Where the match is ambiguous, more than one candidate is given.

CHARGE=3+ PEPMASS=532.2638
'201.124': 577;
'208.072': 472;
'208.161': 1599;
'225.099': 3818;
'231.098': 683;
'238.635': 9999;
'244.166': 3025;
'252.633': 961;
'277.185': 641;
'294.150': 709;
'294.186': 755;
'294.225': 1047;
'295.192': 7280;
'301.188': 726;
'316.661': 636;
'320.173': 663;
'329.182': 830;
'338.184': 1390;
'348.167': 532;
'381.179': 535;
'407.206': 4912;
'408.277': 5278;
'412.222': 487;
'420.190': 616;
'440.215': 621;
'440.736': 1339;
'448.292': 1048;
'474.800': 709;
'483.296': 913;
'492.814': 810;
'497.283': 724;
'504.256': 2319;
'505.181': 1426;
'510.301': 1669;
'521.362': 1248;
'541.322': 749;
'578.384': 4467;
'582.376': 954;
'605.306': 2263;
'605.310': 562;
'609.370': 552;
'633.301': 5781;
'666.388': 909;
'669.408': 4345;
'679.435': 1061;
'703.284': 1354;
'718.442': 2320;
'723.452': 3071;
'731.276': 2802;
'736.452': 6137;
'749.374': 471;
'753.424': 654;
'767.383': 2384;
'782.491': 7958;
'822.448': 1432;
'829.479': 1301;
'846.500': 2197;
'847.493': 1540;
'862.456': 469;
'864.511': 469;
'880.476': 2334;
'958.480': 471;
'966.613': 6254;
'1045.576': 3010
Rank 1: SHLS(ph)PEQGTGIISGK(+4)
Chance of being right: 0.99
Modifications: phosphorylation on S4 and a SILAC label on K15 | Precursor error: -0.4 ppm | Cleavages seen: 12 of 14 | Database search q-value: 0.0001
Interpreted peaks: 201.124 -> internal IS, 208.161 -> y2, 225.099 -> b2, 252.633 -> b5-H3PO4^2, 277.185 -> y3-H2O, 295.192 -> y3, 320.173 -> b3-H2O, 329.182 -> internal GTGI, 338.184 -> b3, 381.179 -> b7-H3PO4^2, 407.206 -> b4-H3PO4, 408.277 -> y4, 497.283 -> y10^2, 504.256 -> b5-H3PO4, 505.181 -> b4, 521.362 -> y5, 578.384 -> y6, 633.301 -> b6-H3PO4, 679.435 -> y7, 703.284 -> a6, 718.442 -> y8-H2O, 731.276 -> b6, 736.452 -> y8, 846.500 -> y9-H2O, 847.493 -> y9-NH3, 864.511 -> y9

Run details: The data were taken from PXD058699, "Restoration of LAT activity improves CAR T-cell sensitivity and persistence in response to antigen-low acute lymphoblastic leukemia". Species sampled: Homo sapiens. Digestion of the proteins employed trypsin. The mass spectrometer was Q Exactive HF-X. Note that fragments of known charge are reported as if singly charged.